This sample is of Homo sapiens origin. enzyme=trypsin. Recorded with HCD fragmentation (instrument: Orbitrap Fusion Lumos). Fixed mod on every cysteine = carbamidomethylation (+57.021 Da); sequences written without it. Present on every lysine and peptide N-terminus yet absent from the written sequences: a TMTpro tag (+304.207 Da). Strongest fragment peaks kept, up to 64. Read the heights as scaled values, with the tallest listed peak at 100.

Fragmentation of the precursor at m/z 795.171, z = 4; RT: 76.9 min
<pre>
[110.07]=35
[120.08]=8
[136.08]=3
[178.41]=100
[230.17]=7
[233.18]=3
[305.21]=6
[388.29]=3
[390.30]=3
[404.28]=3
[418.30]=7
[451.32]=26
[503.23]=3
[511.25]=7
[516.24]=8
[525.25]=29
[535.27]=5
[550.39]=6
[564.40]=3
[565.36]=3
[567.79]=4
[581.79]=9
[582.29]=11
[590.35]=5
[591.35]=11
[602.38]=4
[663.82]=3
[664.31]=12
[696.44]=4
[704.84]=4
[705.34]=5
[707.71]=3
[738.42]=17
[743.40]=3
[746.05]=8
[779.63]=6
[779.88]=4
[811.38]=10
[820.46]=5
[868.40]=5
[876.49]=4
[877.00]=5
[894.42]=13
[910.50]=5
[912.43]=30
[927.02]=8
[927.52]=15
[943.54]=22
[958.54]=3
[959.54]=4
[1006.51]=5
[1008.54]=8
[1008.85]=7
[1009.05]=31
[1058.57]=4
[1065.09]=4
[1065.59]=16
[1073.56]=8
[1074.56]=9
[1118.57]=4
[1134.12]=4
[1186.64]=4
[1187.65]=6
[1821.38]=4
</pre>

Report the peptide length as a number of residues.
21 residues.

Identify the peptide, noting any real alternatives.
DDEFTHLYTLIVRPDN[+0.9840]TYEVK
Probability correct: 98%

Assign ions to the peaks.
imm(H): 110.07
b5: 912.43
b6^2+: 525.25
y1: 451.32
y5: 943.54
y13^2+ isotope: 927.52
b5-H2O: 894.42
b3: 664.31
b7^2+ isotope: 582.29
b4: 811.38
b7^2+: 581.79
imm(F): 120.08
b6-H2O^2+: 516.24
y14^2+: 1008.54
y13^2+: 927.02
y2: 550.39
whole tag: 305.21
y12^2+ isotope: 877.00
b9-H2O^2+ isotope: 705.34
b2: 535.27
y6: 1058.57
y15^2+: 1065.09
y12^2+: 876.49
b9-H2O^2+: 704.84
imm(Y): 136.08

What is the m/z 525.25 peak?
The identity of the m/z 525.25 peak is b6^2+: the first 6 residues (DDEFTH), charge 2+.

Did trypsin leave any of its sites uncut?
Zero missed sites.

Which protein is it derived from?
Calreticulin (CALR, P27797), residues 165 to 185.